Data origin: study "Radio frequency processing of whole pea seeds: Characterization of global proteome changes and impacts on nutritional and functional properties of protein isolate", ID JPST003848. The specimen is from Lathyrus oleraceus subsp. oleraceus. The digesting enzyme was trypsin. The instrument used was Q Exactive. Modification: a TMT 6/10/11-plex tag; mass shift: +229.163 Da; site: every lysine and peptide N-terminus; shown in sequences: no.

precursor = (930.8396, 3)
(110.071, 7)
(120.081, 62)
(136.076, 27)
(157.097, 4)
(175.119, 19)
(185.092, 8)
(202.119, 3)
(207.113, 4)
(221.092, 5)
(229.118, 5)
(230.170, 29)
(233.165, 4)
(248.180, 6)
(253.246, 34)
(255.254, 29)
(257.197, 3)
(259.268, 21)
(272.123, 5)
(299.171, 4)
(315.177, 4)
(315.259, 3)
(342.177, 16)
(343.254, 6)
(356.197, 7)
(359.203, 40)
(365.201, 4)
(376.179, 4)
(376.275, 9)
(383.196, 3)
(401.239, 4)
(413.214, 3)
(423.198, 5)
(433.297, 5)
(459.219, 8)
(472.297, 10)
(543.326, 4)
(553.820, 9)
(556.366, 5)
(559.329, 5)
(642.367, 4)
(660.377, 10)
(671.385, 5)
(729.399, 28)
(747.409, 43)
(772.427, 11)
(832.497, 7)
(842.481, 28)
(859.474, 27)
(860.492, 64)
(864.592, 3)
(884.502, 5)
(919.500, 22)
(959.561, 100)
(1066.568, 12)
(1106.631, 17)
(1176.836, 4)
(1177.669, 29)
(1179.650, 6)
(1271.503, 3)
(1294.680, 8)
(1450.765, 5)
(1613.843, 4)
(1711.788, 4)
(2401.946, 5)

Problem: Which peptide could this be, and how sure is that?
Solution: LESTSLVFAYGVDLFFTQIAPSR
P(correct): 99%

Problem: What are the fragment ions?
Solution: y1 at 175.119, y3 at 359.203, y5 at 543.326, y6 at 671.385, y7 at 772.427, y8 at 919.500, y9 at 1066.568, y10 at 1179.650, y11 at 1294.680, y13 at 1450.765, y14 at 1613.843, b1 at 343.254, b2 at 472.297, b3 at 559.329, b4 at 660.377, b5 at 747.409, b6 at 860.492, b7 at 959.561, b8 at 1106.631, b9 at 1177.669, y3-NH3 at 342.177, y4-NH3 at 413.214, y4-NH3 2+ at 207.113, b4-H2O at 642.367, b5-H2O at 729.399, b6-H2O at 842.481, a1 at 315.259, a6 at 832.497, int GV at 157.097, int PS at 185.092, int YG at 221.092, int DL at 229.118, int GVD at 272.123, int TSLV at 401.239, imm(F) at 120.081, imm(Y) at 136.076, whole tag at 230.170

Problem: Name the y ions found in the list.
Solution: y1, y3, y5, y6, y7, y8, y9, y10, y11, y13 and y14.

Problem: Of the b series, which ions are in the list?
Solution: b1, b2, b3, b4, b5, b6, b7, b8 and b9.

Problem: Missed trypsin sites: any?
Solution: There are none.